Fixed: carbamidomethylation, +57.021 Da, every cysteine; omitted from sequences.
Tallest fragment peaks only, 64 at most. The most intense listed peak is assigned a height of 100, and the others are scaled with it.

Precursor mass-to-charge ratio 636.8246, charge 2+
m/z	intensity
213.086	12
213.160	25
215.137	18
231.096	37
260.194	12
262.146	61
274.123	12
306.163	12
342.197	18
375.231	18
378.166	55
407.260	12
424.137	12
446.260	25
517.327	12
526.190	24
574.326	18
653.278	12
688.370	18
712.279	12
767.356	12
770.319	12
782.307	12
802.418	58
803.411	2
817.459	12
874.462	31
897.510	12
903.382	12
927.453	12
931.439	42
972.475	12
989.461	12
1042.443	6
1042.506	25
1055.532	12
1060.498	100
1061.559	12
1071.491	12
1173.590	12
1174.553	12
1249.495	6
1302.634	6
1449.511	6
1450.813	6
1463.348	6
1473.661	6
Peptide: VLEENNGAALDK
Est. probability: 99%
Runners-up: none close
Molecular formula: C53H89N15O21
Precursor error: -0.9 ppm
Explained intensity: 47%
Backbone bonds with an ion: 9 of 11
Observed mass: 1271.635 Da
Order not fixed by the main ion series: G7-A8, D11-K12
Assignments: 213.160 b2 | 262.146 y2 | 342.197 b3 | 375.231 y3 | 446.260 y4 | 574.326 y6 | 688.370 y7 | 802.418 y8 | 931.439 y9 | 1042.506 y10-H2O | 1060.498 y10 | 1173.590 y11

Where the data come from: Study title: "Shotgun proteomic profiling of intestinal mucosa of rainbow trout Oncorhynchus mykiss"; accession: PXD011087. Source species: Oncorhynchus mykiss. The sample: material: posterior intestinal mucosa; treatment: Yersinia ruckeri biotype 2 (A7959-11) bath exposure; time: 3 days post exposure; extract: FASP tryptic digest. The proteins had been digested by trypsin. Run on TripleTOF 5600.